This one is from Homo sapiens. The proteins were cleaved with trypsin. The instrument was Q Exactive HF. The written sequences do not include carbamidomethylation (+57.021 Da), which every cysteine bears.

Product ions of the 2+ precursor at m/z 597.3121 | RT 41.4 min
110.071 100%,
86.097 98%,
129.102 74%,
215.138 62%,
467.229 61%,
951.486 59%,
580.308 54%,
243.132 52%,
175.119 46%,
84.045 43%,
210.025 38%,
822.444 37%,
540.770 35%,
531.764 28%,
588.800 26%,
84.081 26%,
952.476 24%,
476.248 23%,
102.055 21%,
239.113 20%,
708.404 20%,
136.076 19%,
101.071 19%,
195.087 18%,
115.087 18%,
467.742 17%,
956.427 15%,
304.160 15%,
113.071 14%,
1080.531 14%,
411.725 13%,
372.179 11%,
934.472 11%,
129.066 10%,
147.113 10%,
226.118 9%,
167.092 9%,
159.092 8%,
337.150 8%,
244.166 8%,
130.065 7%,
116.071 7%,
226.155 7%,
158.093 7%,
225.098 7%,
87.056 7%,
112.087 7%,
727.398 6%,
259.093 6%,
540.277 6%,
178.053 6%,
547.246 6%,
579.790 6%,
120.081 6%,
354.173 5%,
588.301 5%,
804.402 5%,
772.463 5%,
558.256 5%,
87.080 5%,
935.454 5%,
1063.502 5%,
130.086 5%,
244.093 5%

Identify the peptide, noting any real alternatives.
LEENKIYER [99%]

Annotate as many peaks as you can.
175.12 y1, 304.16 y2, 467.23 y3, 580.31 y4, 708.40 y5, 822.44 y6, 411.73 y6(2+), 951.49 y7, 476.25 y7(2+), 1080.53 y8, 540.77 y8(2+), 243.13 b2, 372.18 b3, 727.40 b6, 158.09 y1-17, 934.47 y7-17, 1063.50 y8-17, 531.76 y8-18(2+), 215.14 a2, 588.30 prec-18(2+), 588.80 prec-17(2+), 244.09 internal EN, 259.09 internal EE, 84.05 Imm-E-18, 84.08 Imm-K-17, 86.10 Imm-L/I, 87.06 Imm-N, 102.06 Imm-E, 112.09 Imm-R-17, 136.08 Imm-Y

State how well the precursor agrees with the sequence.
+0.7 ppm, based on a calculated m/z of 597.3117.

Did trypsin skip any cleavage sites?
1 (after K5).

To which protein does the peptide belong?
Filaggrin (FLG, P20930), residues 251 to 259.